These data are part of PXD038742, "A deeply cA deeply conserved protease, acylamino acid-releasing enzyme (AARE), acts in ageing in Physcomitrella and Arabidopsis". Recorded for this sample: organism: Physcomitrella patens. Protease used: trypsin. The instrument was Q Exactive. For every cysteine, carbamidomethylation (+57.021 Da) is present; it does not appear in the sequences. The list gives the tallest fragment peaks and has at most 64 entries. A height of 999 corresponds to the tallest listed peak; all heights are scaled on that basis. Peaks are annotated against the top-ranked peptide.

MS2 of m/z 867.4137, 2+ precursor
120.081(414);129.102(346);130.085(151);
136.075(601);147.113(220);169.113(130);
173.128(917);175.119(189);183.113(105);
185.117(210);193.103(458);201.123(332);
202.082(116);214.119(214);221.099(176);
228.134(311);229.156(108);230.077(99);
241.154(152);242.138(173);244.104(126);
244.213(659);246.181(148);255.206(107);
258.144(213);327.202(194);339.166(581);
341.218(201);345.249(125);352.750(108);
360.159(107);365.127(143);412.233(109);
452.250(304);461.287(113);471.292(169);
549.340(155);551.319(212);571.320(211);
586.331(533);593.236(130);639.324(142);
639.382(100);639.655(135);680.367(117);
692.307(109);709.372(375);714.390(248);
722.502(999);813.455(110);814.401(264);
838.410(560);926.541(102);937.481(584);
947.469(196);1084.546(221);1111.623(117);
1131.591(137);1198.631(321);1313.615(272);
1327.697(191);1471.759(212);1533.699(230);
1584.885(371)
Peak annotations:
* 147.113 = y(1) +K
* 246.181 = y(2) +V
* 345.249 = y(3) +V
* 549.340 = y(5) +GF
* 709.372 = y(6) +C
* 838.410 = y(7) +E
* 937.481 = y(8) +V
* 1084.546 = y(9) +F
* 1313.615 = y(11) +DN
* 1533.699 = y(13) +GY
* 201.123 = b(2) +SI
* 258.144 = b(3) +G
* 129.102 = y(1)-18
* 130.085 = y(1)-17
* 229.156 = y(2)-17
* 183.113 = b(2)-18
* 173.128 = a(2)
* 365.127 = internal-CGF
* 120.081 = immonium F
* 136.075 = immonium Y
Sequence: SIGYDNFVECGFVVK
Estimated confidence: 0.99
Lower-ranked matches: none
Monoisotopic mass: 1732.8131 Da
Precursor error: -0.1 ppm
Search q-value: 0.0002
From protein: EF-hand domain-containing protein (LOC112286970, A0A2K1K331)
Location: 261-275
Measured neutral mass: 1732.813 Da
Order taken from the database: S1-I2, D5-N6, G11-F12